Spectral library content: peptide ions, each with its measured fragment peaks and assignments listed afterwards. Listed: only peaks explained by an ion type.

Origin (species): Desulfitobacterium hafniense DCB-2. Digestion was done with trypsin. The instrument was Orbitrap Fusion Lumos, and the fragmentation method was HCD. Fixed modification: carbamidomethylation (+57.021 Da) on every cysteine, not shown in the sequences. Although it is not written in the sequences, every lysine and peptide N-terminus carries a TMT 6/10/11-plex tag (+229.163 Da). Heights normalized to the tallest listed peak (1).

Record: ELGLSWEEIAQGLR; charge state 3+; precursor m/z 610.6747
102.056 | 0.40 "imm E"
158.094 | 0.09 "y1-NH3"
159.093 | 1.00 "imm W"
175.120 | 0.22 "y1"
230.172 | 0.49 "whole tag"
328.201 | 0.06 "y3-NH3"
331.221 | 0.17 "a1"
345.227 | 0.22 "y3"
359.216 | 0.19 "b1"
444.306 | 0.47 "a2"
456.260 | 0.09 "y4-NH3"
472.301 | 0.20 "b2"
473.287 | 0.22 "y4"
529.323 | 0.50 "b3"
544.324 | 0.61 "y5"
614.412 | 0.16 "a4"
642.408 | 0.51 "b4"
657.409 | 0.33 "y6"
701.446 | 0.09 "a5"
711.430 | 0.33 "b5-H2O"
729.440 | 0.69 "b5"
768.446 | 0.07 "y7-H2O"
786.453 | 0.45 "y7"
915.499 | 0.48 "y8"
1044.563 | 0.12 "b7"
1173.607 | 0.13 "b8"
Estimated probability: 99%

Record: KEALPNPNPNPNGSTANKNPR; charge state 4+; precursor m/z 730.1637
175.120 | 0.09 "y1"
184.109 | 0.34 "int(PN-CO)"
212.104 | 1.00 "int(PN)"
230.172 | 0.40 "whole tag"
255.147 | 0.10 "y2-NH3"
269.127 | 0.05 "int(PNG)"
272.174 | 0.18 "y2"
326.147 | 0.06 "int(NPN)"
358.742 | 0.61 "b2++"
369.191 | 0.06 "y3-NH3"
394.261 | 0.85 "b3++"
423.201 | 0.09 "int(PNPN)"
450.803 | 0.77 "b4++"
499.328 | 0.08 "b5++"
515.307 | 0.08 "y7++"
556.352 | 0.58 "b6++"
559.437 | 0.07 "a1"
587.335 | 0.11 "y9++"
587.433 | 0.16 "b1"
604.876 | 0.05 "b7++"
635.844 | 0.07 "y10-NH3++"
644.357 | 0.12 "y10++"
661.899 | 0.09 "b8++"
683.882 | 0.07 "y11-H2O++"
684.368 | 0.08 "y11-NH3++"
688.482 | 0.06 "a2"
692.883 | 0.75 "y11++"
716.476 | 0.37 "b2"
741.389 | 0.07 "y12-NH3++"
743.474 | 0.07 "y4"
749.906 | 0.16 "y12++"
759.519 | 0.13 "a3"
787.514 | 0.56 "b3"
798.431 | 0.31 "y13++"
840.497 | 0.09 "y5-NH3"
872.603 | 0.29 "a4"
900.598 | 0.61 "b4"
903.982 | 0.08 "y15++"
928.564 | 0.09 "y6"
1029.607 | 0.13 "y7"
1083.699 | 0.05 "a6"
1111.696 | 0.29 "b6"
1116.640 | 0.07 "y8"
1156.641 | 0.05 "y9-NH3"
1173.661 | 0.17 "y9"
1270.683 | 0.06 "y10-NH3"
1287.708 | 0.09 "y10"
1367.732 | 0.14 "y11-NH3"
1384.757 | 0.37 "y11"
1481.764 | 0.05 "y12-NH3"
1498.800 | 0.06 "y12"
1595.853 | 0.08 "y13"
Estimated probability: 99%

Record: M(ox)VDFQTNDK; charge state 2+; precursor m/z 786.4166
120.082 | 0.03 "imm F"
230.172 | 1.00 "whole tag"
358.268 | 0.30 "y1-H2O"
376.279 | 0.53 "y1"
377.209 | 0.08 "b1"
412.279 | 0.13 "b2-CH4SO"
473.296 | 0.02 "y2-H2O"
491.308 | 0.09 "y2"
527.307 | 0.61 "b3-CH4SO"
591.304 | 0.06 "b3"
605.351 | 0.14 "y3"
674.378 | 0.14 "b4-CH4SO"
706.399 | 0.15 "y4"
754.417 | 0.60 "precursor-CH4SO++"
802.435 | 0.14 "b5-CH4SO"
816.448 | 0.06 "y5-H2O"
817.434 | 0.04 "y5-NH3"
834.460 | 0.10 "y5"
903.483 | 0.08 "b6-CH4SO"
981.528 | 0.30 "y6"
1017.527 | 0.06 "b7-CH4SO"
1096.553 | 0.12 "y7"
1132.556 | 0.26 "b8-CH4SO"
1178.596 | 0.04 "y8-NH3"
1195.628 | 0.11 "y8"
Estimated probability: 99%

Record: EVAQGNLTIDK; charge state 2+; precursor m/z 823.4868
172.073 | 0.02 "int(GN)"
186.089 | 0.02 "int(QG)"
200.104 | 0.03 "int(AQ)"
215.141 | 0.02 "int(LT)"
230.172 | 1.00 "whole tag"
285.158 | 0.02 "int(GNL)"
300.132 | 0.03 "int(QGN)"
331.220 | 0.37 "a1"
359.216 | 0.84 "b1"
359.252 | 0.02 "y1-NH3"
371.170 | 0.01 "int(AQGN)"
376.279 | 0.74 "y1"
386.206 | 0.02 "int(GNLT)"
430.290 | 0.23 "a2"
458.285 | 0.51 "b2"
474.280 | 0.02 "y2-NH3"
491.307 | 0.24 "y2"
501.328 | 0.07 "a3"
529.323 | 0.41 "b3"
604.392 | 0.16 "y3"
629.387 | 0.10 "a4"
657.382 | 0.28 "b4"
687.429 | 0.02 "y4-H2O"
705.440 | 0.20 "y4"
714.404 | 0.15 "b5"
800.453 | 0.09 "a6"
811.422 | 0.03 "b6-NH3"
814.481 | 0.02 "precursor-H2O++"
814.974 | 0.04 "precursor-NH3++"
818.525 | 0.11 "y5"
828.448 | 0.38 "b6"
913.537 | 0.09 "a7"
915.541 | 0.02 "y6-NH3"
924.502 | 0.02 "b7-NH3"
932.568 | 0.05 "y6"
941.533 | 0.18 "b7"
971.579 | 0.02 "y7-H2O"
989.591 | 0.17 "y7"
1014.582 | 0.04 "a8"
1024.570 | 0.07 "b8-H2O"
1025.557 | 0.03 "b8-NH3"
1042.581 | 0.15 "b8"
1099.640 | 0.02 "y8-H2O"
1100.623 | 0.06 "y8-NH3"
1117.650 | 0.06 "y8"
1127.664 | 0.02 "a9"
1137.654 | 0.03 "b9-H2O"
1155.665 | 0.04 "b9"
1188.687 | 0.12 "y9"
1253.669 | 0.04 "b10-NH3"
1270.694 | 0.11 "b10"
1287.754 | 0.05 "y10"
Estimated probability: 99%